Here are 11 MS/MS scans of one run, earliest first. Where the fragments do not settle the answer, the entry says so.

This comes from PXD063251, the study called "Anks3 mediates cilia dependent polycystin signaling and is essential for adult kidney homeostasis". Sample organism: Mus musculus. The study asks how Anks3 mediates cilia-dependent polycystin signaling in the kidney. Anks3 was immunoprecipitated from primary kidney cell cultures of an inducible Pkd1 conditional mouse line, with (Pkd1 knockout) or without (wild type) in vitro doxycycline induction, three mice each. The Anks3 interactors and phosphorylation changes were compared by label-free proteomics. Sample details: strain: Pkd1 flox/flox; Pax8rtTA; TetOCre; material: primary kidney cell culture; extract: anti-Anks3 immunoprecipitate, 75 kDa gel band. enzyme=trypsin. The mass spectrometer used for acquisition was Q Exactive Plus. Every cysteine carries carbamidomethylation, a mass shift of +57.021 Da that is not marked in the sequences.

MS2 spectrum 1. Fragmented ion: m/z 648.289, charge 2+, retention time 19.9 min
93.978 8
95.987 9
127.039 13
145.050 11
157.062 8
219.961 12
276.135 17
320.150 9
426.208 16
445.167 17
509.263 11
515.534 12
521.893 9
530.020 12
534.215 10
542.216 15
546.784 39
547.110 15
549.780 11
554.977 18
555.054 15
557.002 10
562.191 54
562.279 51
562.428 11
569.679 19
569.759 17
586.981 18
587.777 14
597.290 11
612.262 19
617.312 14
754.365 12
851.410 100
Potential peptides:
  SDGNAPSASTSSSK (0.60)
  other (0.40)
Identified fragments: 851.410 = y9, 445.167 = b5, 426.208 = y9^2, 542.216 = b6, 754.365 = y8, 509.263 = y5

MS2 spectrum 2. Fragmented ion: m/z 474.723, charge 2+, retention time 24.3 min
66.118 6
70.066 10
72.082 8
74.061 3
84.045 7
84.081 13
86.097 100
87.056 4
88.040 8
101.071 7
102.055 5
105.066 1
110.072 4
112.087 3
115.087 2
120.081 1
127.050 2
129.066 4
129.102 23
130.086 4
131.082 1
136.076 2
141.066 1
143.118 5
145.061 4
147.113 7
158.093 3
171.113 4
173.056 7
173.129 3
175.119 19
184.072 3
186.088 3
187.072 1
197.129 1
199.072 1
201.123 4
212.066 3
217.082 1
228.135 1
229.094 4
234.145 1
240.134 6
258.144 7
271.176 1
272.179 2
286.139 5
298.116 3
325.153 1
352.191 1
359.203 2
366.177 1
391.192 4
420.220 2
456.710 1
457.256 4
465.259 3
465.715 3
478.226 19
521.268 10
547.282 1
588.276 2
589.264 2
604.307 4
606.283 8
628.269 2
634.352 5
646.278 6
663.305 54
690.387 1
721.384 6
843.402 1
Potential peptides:
  DGLGQSSER (0.99)
Identified fragments: 86.097 = imm. L/I, 663.305 = y6, 175.119 = y1, 478.226 = y4, 606.283 = y5, 88.040 = a1, 258.144 = a3, 84.045 = imm. E-H2O, 101.071 = imm. Q, 173.056 = b2, 646.278 = y6-NH3, 102.055 = imm. E, 286.139 = b3, 143.118 = int. GL-CO, 171.113 = int. GL, 391.192 = y3, 145.061 = a2, 186.088 = int. GQ, 158.093 = y1-NH3, 112.087 = imm. R-NH3, 465.715 = precursor-H2O^2, 588.276 = y5-H2O, 199.072 = int. SE-H2O, 217.082 = int. SE, 325.153 = b4-H2O, 228.135 = int. GLG

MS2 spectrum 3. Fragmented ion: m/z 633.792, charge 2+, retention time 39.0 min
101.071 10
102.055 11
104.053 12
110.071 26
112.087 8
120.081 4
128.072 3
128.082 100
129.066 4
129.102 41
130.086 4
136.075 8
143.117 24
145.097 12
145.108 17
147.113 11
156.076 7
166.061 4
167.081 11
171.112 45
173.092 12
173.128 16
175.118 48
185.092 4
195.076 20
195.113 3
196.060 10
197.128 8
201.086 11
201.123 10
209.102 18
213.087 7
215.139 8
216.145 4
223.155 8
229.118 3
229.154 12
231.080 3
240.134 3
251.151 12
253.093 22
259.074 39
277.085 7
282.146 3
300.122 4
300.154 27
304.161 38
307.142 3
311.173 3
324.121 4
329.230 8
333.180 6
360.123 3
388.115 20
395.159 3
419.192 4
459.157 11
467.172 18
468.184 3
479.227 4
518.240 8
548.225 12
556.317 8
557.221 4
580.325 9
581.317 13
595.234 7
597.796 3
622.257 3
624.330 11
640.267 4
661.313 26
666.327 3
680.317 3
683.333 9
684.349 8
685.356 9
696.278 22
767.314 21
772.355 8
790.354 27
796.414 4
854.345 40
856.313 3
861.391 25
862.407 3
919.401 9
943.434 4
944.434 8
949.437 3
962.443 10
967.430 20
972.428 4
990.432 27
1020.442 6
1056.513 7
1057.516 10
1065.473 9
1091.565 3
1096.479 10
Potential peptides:
  VAELSATQCCK (0.99)
Identified fragments: 171.112 = b2, 129.102 = y1-H2O, 854.345 = y7, 300.154 = b3, 143.117 = a2, 696.278 = y5, 767.314 = y6, 967.430 = y8, 467.172 = y3, 147.113 = y1, 102.055 = imm. E, 1096.479 = y9, 101.071 = imm. Q, 595.234 = y4, 130.086 = y1-NH3, 282.146 = b3-H2O, 307.142 = y2

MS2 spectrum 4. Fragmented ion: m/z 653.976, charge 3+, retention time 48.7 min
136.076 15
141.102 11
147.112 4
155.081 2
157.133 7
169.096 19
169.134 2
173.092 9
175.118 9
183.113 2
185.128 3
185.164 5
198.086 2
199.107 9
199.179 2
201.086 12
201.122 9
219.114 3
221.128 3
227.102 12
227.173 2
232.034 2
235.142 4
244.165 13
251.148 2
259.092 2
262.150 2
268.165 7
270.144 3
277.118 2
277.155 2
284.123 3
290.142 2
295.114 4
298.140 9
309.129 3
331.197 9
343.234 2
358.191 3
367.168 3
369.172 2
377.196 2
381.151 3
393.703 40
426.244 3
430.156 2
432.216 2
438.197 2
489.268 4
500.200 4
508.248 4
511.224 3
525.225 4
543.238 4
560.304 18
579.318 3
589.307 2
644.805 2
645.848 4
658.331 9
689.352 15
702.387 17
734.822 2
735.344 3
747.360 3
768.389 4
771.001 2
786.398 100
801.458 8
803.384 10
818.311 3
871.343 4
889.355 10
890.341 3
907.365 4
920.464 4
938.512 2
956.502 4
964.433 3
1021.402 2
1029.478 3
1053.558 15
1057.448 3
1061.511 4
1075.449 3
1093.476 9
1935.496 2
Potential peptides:
  AETSESSGSAPAVPEASASPK (0.99)
Identified fragments: 786.398 = y8, 393.703 = y8^2, 169.096 = int. AP, 560.304 = y6, 689.352 = y7, 1053.558 = y11, 244.165 = y2, 201.086 = b2, 227.102 = int. PE, 141.102 = int. AP-CO, 889.355 = b10-H2O, 199.107 = int. PE-CO, 331.197 = y3, 173.092 = a2, 298.140 = int. PEA, 268.165 = int. PAV, 543.238 = int. PEASAS, 147.112 = y1, 956.502 = y10, 907.365 = b10, 768.389 = y8-H2O, 500.200 = b5-H2O, 489.268 = y5, 1057.448 = b12-H2O, 284.123 = b3-H2O, 818.311 = b9-H2O, 1075.449 = b12
Apparently also in the isolation window: ELQHVALGGAGTR, 2+, precursor 654.85. Ions: 175.118 = y1, 508.248 = b4, 702.387 = y8, 801.458 = y9, 938.512 = y10

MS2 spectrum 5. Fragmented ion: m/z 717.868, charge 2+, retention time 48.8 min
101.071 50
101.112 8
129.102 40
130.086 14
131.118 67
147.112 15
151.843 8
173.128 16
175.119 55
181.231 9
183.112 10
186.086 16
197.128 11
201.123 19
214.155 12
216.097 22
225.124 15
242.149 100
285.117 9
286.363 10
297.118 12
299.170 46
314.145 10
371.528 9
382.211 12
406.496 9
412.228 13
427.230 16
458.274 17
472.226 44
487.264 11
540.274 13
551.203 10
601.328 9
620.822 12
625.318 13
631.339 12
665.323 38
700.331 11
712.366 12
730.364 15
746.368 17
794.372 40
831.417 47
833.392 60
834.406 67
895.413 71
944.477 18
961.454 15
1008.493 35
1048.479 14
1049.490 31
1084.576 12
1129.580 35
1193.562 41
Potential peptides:
  LQGQITEGSNM[+15.9949]IK (0.99)
Identified fragments: 242.149 = b2, 895.413 = y8, 101.071 = imm. Q, 831.417 = y8-CH4SO, 299.170 = b3, 1193.562 = y11, 129.102 = y1-H2O, 794.372 = y7, 665.323 = y6, 1008.493 = y9, 1129.580 = y11-CH4SO, 427.230 = b4, 730.364 = y7-CH4SO, 147.112 = y1, 225.124 = b2-NH3, 130.086 = y1-NH3, 214.155 = a2, 314.145 = int. QGQ, 601.328 = y6-CH4SO

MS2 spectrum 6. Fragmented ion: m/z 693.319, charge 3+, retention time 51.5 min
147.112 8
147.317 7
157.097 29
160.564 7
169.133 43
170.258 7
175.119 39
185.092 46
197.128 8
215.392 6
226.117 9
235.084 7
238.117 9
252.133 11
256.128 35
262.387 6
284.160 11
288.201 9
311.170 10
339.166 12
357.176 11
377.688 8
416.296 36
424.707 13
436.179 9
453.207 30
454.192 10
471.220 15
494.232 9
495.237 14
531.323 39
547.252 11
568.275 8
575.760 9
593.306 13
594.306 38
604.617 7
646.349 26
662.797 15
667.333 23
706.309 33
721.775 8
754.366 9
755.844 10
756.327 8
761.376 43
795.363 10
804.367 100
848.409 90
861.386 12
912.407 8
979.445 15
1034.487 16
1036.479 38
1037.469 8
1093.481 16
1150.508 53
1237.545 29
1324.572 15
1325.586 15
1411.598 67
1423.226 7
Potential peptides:
  SPATNPVSSSGGGMSDDDKIR (0.99)
Identified fragments: 804.367 = y16^2, 848.409 = y7, 1411.598 = y14, 1150.508 = y11, 185.092 = b2, 761.376 = y6, 169.133 = int. PV-CO, 531.323 = y4, 175.119 = y1, 1036.479 = y9, 416.296 = y3, 256.128 = b3, 706.309 = y14^2, 453.207 = b5-H2O, 1237.545 = y12, 157.097 = a2, 646.349 = y5, 667.333 = b7, 1093.481 = y10, 471.220 = b5, 979.445 = y8, 1325.586 = y13+i, 662.797 = y13^2, 1324.572 = y13, 424.707 = y7^2, 861.386 = y17^2, 339.166 = b4-H2O, 357.176 = b4, 284.160 = int. PVS, 547.252 = y10^2, 454.192 = b5-NH3, 795.363 = y16-H2O^2, 755.844 = y15^2, 311.170 = int. NPV, 238.117 = b3-H2O, 288.201 = y2, 575.760 = y11^2, 754.366 = b8, 197.128 = int. PV, 568.275 = b6

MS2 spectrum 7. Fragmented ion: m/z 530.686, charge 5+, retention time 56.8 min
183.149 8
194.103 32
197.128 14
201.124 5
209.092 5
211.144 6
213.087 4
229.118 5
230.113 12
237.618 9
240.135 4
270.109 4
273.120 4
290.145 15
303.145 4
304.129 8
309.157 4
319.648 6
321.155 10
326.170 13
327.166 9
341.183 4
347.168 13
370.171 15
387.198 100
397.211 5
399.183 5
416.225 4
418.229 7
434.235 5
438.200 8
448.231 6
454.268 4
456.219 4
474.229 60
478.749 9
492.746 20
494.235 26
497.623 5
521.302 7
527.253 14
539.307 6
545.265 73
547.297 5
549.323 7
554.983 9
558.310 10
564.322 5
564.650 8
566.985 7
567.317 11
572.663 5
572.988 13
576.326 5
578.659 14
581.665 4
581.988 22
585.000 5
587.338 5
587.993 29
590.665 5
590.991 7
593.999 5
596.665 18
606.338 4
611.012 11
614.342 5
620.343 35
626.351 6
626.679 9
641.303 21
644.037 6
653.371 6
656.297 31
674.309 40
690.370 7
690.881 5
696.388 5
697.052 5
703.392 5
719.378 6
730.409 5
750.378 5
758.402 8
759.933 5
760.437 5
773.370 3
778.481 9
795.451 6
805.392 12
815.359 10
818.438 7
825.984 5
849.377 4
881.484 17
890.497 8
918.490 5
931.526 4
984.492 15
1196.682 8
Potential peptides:
  EPTQKPSPHPVKPLTAAPVEASPDR (0.90)
Identified fragments: 387.198 = y3, 545.265 = y5, 474.229 = y4, 674.309 = y6, 194.103 = y3^2, 656.297 = y6-H2O, 492.746 = b9-H2O^2, 881.484 = b17-H2O^2, 370.171 = y3-NH3, 290.145 = y2, 984.492 = b9-H2O, 197.128 = int. PV, 527.253 = y5-H2O, 326.170 = int. PVE, 230.113 = int. TQ, 237.618 = y4^2, 327.166 = int. PTQ, 438.200 = b4-H2O, 183.149 = int. PL-CO, 890.497 = b17^2, 626.351 = b18^3, 211.144 = int. PL, 760.437 = b14-H2O^2+i, 229.118 = int. VE, 593.999 = b17^3, 750.378 = b7-H2O, 209.092 = b2-H2O, 759.933 = b14-H2O^2, 201.124 = int. VE-CO, 309.157 = int. PTQ-H2O, 273.120 = y2-NH3, 240.135 = int. AAP, 213.087 = int. PD, 341.183 = b6^2, 456.219 = y4-H2O, 454.268 = int. PLTAA, 773.370 = y7

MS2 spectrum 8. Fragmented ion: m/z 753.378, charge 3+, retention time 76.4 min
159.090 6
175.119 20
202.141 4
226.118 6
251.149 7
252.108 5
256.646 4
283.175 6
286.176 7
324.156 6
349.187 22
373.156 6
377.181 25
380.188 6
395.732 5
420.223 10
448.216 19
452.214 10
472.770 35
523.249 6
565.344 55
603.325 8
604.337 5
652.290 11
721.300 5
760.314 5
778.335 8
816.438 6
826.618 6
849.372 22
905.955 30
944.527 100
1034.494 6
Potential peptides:
  [-17.0265]-QPAPAPPEQAEGSAPGPQPPPVR (0.90)
Identified fragments: 944.527 = y9, 565.344 = y5, 472.770 = y9^2, 905.955 = y18^2, 377.181 = b4, 349.187 = a4, 175.119 = y1, 448.216 = b5, 652.290 = int. PPEQAE, 420.223 = a5, 452.214 = int. PPEQ, 226.118 = int. PQ, 324.156 = int. PPE, 283.175 = y5^2, 523.249 = int. PPEQA, 395.732 = y7^2

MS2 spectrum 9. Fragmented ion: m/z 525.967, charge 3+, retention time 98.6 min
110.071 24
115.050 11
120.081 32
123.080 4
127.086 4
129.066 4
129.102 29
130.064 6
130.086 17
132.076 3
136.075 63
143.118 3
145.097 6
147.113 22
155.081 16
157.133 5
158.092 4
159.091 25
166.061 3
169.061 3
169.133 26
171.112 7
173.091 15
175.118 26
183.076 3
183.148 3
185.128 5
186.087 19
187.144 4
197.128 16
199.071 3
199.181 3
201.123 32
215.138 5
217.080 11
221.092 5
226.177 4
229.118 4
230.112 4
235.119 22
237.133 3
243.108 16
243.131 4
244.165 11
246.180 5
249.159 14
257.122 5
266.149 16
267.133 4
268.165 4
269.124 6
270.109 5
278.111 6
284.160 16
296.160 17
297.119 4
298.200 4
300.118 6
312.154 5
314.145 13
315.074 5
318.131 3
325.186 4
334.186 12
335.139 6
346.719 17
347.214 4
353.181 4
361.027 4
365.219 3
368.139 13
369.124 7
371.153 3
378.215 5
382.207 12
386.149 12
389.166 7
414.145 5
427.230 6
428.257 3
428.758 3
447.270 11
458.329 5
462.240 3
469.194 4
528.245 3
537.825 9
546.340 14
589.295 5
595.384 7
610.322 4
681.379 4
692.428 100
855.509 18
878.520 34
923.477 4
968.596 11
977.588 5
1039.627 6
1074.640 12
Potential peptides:
  ATDTLPVSVPHVIAR (0.99)
Identified fragments: 692.428 = y6, 878.520 = y8, 175.118 = y1, 110.071 = imm. H, 346.719 = y6^2, 284.160 = int. PVS, 266.149 = int. PVS-H2O, 155.081 = b2-H2O, 173.091 = b2, 334.186 = int. VPH, 1074.640 = y10, 447.270 = int. PHVI, 537.825 = y10^2, 389.166 = b4, 145.097 = a2, 300.118 = int. TDT-H2O, 270.109 = b3-H2O, 977.588 = y9, 158.092 = y1-NH3, 371.153 = b4-H2O, 318.131 = int. TDT

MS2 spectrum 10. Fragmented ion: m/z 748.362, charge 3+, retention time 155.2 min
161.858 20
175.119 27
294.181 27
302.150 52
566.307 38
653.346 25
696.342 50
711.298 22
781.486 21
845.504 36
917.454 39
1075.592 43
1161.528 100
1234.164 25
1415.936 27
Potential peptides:
  LCEPPVLSSVEDTYSPFFR (0.90)
Identified fragments: 1161.528 = y9, 696.342 = b6, 917.454 = y7, 566.307 = y4, 294.181 = int. PPV, 175.119 = y1, 653.346 = y5

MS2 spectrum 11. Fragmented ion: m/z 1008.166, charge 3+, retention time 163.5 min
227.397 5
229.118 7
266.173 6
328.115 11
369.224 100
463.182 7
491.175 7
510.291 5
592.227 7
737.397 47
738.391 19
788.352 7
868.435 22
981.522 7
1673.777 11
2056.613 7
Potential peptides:
  DLLSVFQAYQLAPDDYTTLMPVGDPPR (0.60)
  other (0.40)
Identified fragments: 369.224 = y3, 737.397 = y7, 868.435 = y8, 328.115 = int. PDD, 1673.777 = y15, 981.522 = y9, 592.227 = int. PDDYT, 229.118 = b2, 491.175 = int. PDDY, 510.291 = b5-H2O